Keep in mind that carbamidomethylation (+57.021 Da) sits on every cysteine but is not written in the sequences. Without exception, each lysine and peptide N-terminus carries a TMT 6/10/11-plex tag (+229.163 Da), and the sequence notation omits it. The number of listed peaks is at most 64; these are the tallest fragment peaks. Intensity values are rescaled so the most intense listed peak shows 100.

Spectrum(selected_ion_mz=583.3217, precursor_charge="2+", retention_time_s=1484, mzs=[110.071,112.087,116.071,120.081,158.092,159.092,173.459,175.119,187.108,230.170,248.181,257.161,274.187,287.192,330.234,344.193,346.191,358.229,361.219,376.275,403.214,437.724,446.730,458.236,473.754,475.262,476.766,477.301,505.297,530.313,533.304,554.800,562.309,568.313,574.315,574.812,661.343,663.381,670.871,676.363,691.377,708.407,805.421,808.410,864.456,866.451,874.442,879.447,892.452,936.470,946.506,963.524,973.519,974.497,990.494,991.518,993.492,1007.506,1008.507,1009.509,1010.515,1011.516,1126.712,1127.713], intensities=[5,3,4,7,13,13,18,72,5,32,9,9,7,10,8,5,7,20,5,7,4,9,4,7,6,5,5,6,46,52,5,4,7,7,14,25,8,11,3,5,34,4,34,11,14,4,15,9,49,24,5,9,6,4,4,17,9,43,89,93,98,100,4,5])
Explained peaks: imm. R-NH3 (112.087); imm. F (120.081); y1-NH3 (158.092); imm. W (159.092); y1 (175.119); cleaved tag (230.170); y2-NH3 (257.161); y2 (274.187); b1 (287.192); a2 (330.234); y3-NH3 (344.193); b2 (358.229); y3 (361.219); y4-NH3 (458.236); y4 (475.262); a3 (477.301); b3 (505.297); precursor-H2O++ (574.315); y5 (661.343); a4 (663.381); b4 (691.377); b5 (805.421); y6 (808.410); a6 (864.456); b6-H2O (874.442); y7 (879.447); b6 (892.452); a7 (963.524); b7-NH3 (974.497); b7 (991.518)
Best match: GAFWNSVR
Probability: 99%
Other contenders: none
Calculated monoisotopic mass: 1164.6243 Da
Mass error: +3.9 ppm
Bond coverage: 7 of 7
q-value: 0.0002
Protein: Mitochondria-eating protein (SPATA18, Q8TC71)
Organism: Homo sapiens
Precursor neutral mass: 1164.629 Da

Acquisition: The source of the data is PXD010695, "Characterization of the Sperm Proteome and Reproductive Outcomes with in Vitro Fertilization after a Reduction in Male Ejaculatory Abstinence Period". The sample analysed here came from Homo sapiens. Conditions of this sample: material: sperm from semen; clinical group: normal. Proteins were digested with trypsin. Data were collected with HCD fragmentation on Orbitrap Fusion.